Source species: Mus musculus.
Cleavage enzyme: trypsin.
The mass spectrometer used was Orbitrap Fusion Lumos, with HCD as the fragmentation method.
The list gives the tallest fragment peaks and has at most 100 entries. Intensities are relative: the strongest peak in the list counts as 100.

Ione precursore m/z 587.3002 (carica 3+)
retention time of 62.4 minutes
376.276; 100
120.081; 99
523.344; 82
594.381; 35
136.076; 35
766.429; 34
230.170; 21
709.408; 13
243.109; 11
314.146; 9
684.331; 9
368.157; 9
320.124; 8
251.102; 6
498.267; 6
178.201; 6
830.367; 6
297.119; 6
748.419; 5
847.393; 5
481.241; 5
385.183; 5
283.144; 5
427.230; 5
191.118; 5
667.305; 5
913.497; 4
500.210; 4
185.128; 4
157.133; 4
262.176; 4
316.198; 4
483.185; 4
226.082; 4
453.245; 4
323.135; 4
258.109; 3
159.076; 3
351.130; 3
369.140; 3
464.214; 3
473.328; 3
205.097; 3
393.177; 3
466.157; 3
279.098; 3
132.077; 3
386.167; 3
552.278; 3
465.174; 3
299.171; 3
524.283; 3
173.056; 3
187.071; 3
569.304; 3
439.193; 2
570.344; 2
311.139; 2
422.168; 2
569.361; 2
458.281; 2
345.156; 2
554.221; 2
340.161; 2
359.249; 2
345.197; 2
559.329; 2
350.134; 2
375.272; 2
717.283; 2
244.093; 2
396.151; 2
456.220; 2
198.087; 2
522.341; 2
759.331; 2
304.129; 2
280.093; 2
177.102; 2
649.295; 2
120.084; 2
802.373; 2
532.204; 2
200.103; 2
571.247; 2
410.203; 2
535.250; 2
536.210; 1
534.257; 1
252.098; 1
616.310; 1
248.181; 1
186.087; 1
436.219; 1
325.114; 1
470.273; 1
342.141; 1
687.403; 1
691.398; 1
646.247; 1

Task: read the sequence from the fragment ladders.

The precursor m/z of 587.3002 at charge 3+ translates to a neutral mass of 1758.879 Da.

Beginning at water plus a proton (19.018), read the y ions from the C-terminus:
y1 376.276: +357.258 = K(+229.16)
y2 523.344: +147.068 = F
y3 594.381: +71.037 = A
y4 709.408: +115.027 = D
y5 766.429: +57.021 = G
y6 913.497: +147.068 = F
Taking the last y ion from MH+ leaves 846.39 = an unread stretch

b ladder, read from the N-terminal end, beginning with a proton (1.007):
b2 185.128: +184.121 = a gap consistent with A + L/I
b3 299.171: +114.043 = N
b4 427.230: +128.059 = Q
b5 498.267: +71.037 = A
b6 569.304: +71.037 = A
b7 684.331: +115.027 = D
b8 847.393: +163.062 = Y

Result: [184.121]NQAADYFGDAFK[+229.1629], incomplete where a mass is shown.

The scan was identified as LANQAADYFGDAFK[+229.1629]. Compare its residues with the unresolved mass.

184.121: LA, 184.121 by calculation
The whole peptide comes to 1758.878 Da, against 1758.879 measured.

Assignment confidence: confident
Annotation:
120.081,F immonium
136.076,Y immonium
157.133,a2+
159.076,int AD-CO
173.056,int GD
177.102,int FG-CO
185.128,b2+
186.087,int AN
187.071,int AD
200.103,int QA
205.097,int FG
230.170,whole tag
243.109,int NQ
244.093,int GDA
251.102,int DY-CO
258.109,int AAD
262.176,y2++
279.098,int DY
283.144,int YF-CO
299.171,b3+
311.139,int YF
314.146,int ANQ
320.124,int FGD
350.134,int ADY
359.249,y1-NH3+
376.276,y1+
385.183,int ANQA
386.167,int QAAD
410.203,b4-NH3+
427.230,b4+
470.273,a5+
481.241,b5-NH3+
483.185,int DYFG
498.267,b5+
523.344,y2+
552.278,b6-NH3+
569.304,b6+
594.381,y3+
667.305,b7-NH3+
684.331,b7+
691.398,y4-H2O+
709.408,y4+
748.419,y5-H2O+
766.429,y5+
830.367,b8-NH3+
847.393,b8+
913.497,y6+